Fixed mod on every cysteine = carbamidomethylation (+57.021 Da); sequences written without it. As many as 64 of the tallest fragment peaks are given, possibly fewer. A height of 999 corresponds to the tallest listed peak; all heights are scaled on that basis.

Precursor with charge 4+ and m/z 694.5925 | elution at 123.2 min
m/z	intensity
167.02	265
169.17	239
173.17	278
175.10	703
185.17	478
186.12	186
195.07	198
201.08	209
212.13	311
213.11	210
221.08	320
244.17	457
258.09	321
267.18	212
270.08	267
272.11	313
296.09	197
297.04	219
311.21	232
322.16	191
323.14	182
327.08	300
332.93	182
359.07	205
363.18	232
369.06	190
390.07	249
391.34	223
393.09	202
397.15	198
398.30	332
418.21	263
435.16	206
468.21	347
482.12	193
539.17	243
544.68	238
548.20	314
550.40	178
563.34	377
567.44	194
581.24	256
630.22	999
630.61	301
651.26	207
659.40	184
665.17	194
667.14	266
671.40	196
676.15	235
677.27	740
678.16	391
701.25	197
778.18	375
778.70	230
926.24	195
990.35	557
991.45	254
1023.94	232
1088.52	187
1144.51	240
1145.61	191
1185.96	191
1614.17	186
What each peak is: b2 173.17, y1 175.10, y3^2 185.17, a3 244.17, b3 272.11, y3 369.06, y4 468.21, b6-18 581.24, b16^2 778.18
Matches:
1. GDVVDLPAGSTPLDFAYHIHSDVGHR: 0.90
Share of listed intensity explained: 19% | Backbone bonds with an ion: 6 of 25 | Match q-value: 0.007 | Species: Escherichia coli | Precursor neutral mass: 2774.341 Da

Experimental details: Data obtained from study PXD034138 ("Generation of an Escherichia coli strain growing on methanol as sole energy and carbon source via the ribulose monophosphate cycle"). Species sampled: Escherichia coli. The study compares the proteome of an ancestral methanol-dependent Escherichia coli strain (BW25113 ΔfrmA ΔtpiA expressing mdh, hps and phi) grown on methanol plus pyruvate with that of an evolved synthetic methylotroph grown on methanol alone. Five biological replicate cultures per strain were harvested at mid-exponential phase and analysed by label-free proteomics. The sample: material: cells. Digest: trypsin. Which instrument? Orbitrap Fusion Lumos. Fragment m/z values are accurate only to about 0.5.